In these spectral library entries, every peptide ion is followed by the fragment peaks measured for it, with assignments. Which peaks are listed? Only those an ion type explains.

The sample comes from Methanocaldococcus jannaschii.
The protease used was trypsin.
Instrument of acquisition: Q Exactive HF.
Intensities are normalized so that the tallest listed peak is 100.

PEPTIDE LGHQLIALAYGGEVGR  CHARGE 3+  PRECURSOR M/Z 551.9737
101.071 = 6 "imm Q"
110.071 = 30 "imm H"
115.050 = 4 "int GG"
136.076 = 100 "imm Y"
157.133 = 10 "int IA-CO"
158.092 = 9 "y1-NH3"
175.120 = 12 "y1"
185.128 = 6 "int IA"
187.070 = 4 "int GE"
193.096 = 4 "int YG-CO"
195.088 = 5 "int GH"
215.114 = 6 "y2-NH3"
221.091 = 6 "int YG"
232.140 = 6 "y2"
244.093 = 11 "int GGE"
266.124 = 5 "int HQ"
278.112 = 3 "int YGG"
308.170 = 3 "b3"
323.146 = 8 "int GHQ"
331.209 = 18 "y3"
343.159 = 4 "int GGEV"
407.155 = 5 "int YGGE"
436.229 = 11 "b4"
517.274 = 16 "y5"
549.316 = 15 "b5"
574.294 = 66 "y6"
662.400 = 6 "b6"
733.435 = 22 "b7"
737.358 = 32 "y7"
808.395 = 15 "y8"
846.512 = 3 "b8"
Posterior probability: 99%